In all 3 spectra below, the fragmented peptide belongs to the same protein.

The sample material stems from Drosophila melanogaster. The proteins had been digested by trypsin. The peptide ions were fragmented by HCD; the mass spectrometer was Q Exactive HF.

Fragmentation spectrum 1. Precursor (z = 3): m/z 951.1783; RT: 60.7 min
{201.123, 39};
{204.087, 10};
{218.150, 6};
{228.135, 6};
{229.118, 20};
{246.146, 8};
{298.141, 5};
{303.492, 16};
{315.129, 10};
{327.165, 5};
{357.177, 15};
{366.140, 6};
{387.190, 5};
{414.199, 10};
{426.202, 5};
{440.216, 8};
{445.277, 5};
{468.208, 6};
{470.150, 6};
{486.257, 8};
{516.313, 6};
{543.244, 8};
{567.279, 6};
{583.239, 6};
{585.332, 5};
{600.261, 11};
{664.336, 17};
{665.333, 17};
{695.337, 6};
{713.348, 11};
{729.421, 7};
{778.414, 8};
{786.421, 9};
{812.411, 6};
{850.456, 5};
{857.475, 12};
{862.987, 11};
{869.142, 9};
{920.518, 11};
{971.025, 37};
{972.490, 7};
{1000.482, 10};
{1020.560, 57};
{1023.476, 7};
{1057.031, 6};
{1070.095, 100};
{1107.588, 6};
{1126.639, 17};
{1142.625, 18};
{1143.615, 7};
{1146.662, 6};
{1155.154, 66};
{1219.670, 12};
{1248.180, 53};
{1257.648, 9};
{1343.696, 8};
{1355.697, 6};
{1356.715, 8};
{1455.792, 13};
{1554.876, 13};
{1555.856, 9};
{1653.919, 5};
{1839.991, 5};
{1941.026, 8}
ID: DLQGEGIVVTDAVVVVDREQGGVANIAK (near certain, 99%)
Peak annotations: 201.12 (a2); 218.15 (y2); 228.14 (int NI); 229.12 (b2); 315.13 (int QGE); 357.18 (b3); 387.19 (int VTDA); 414.20 (b4); 445.28 (y4); 516.31 (y5); 543.24 (b5); 583.24 (b6-NH3); 600.26 (b6); 695.34 (b7-H2O); 713.35 (b7); 729.42 (y8); 812.41 (b8); 857.48 (y9); 862.99 (y17++); 971.03 (y19++); 1020.56 (y20++); 1070.10 (y21++); 1126.64 (y22++); 1142.63 (y11); 1155.15 (y23++); 1219.67 (y24++); 1248.18 (y25++); 1257.65 (y12); 1356.72 (y13); 1455.79 (y14); 1554.88 (y15); 1653.92 (y16); 1839.99 (y18); 1941.03 (y19)

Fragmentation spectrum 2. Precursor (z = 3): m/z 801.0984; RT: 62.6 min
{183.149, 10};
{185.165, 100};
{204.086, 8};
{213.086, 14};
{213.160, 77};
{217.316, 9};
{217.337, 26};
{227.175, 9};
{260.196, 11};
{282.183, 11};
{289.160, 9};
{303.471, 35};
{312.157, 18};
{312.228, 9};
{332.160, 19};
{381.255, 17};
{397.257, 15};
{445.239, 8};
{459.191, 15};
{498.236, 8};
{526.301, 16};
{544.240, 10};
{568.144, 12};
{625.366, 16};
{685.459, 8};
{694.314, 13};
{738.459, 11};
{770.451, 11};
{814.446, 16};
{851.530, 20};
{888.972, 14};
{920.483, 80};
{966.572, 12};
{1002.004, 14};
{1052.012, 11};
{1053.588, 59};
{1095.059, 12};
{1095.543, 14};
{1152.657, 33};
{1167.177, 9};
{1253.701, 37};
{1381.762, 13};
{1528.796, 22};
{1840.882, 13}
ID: VIVSYPDVM[+15.9949]QTVSDLLVEHIK (near certain, 99%)
Peak annotations: 185.17 (a2); 213.09 (int PD); 213.16 (b2); 227.18 (int LL); 260.20 (y2); 312.16 (int PDV); 312.23 (b3); 381.26 (b4-H2O); 397.26 (y3); 459.19 (int PDVM[+15.9949]); 526.30 (y4); 625.37 (y5); 738.46 (y6); 814.45 (y14++); 851.53 (y7); 920.48 (y16++); 966.57 (y8); 1002.00 (y17++); 1053.59 (y9); 1095.06 (y19++); 1152.66 (y10); 1253.70 (y11); 1381.76 (y12); 1528.80 (y13)

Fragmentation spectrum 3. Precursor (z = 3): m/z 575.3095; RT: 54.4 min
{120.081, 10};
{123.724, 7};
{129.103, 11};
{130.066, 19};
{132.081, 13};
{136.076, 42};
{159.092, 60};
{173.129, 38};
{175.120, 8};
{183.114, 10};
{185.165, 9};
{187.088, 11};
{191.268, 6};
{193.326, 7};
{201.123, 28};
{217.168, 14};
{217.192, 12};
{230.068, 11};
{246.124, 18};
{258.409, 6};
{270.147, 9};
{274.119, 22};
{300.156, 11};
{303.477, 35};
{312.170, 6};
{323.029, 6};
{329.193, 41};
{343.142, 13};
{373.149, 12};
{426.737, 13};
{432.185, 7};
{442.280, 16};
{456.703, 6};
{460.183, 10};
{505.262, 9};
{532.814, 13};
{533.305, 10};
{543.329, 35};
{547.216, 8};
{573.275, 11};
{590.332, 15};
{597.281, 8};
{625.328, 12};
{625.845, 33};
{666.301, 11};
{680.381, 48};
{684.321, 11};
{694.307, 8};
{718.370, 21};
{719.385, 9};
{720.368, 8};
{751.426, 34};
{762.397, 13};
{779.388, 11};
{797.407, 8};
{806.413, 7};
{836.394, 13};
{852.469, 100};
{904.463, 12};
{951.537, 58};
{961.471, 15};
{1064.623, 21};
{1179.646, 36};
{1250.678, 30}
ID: ISSWADLVTAHTLPGR (near certain, 99%)
Peak annotations: 159.09 (imm. W); 173.13 (a2); 175.12 (y1); 183.11 (b2-H2O); 201.12 (b2); 246.12 (int SW-CO); 270.15 (b3-H2O); 274.12 (int SW); 300.16 (int ADL); 312.17 (y3-NH3); 329.19 (y3); 373.15 (int WAD); 426.74 (y8++); 432.19 (int SSWA); 442.28 (y4); 460.18 (int SWAD); 532.81 (y10++); 543.33 (y5); 590.33 (y11++); 625.85 (y12++); 680.38 (y6); 751.43 (y7); 762.40 (y14++); 797.41 (y15-NH3++); 852.47 (y8); 951.54 (y9); 1064.62 (y10); 1179.65 (y11); 1250.68 (y12)

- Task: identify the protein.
  Uridine 5'-monophosphate synthase (r-l, Q01637).

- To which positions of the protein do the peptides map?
  VIVSYPDVMQTVSDLLVEHIK (43-63), DLQGEGIVVTDAVVVVDREQGGVANIAK (139-166), ISSWADLVTAHTLPGR (339-354).

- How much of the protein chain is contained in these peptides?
  The covered part amounts to 65 of 493 residues (13%).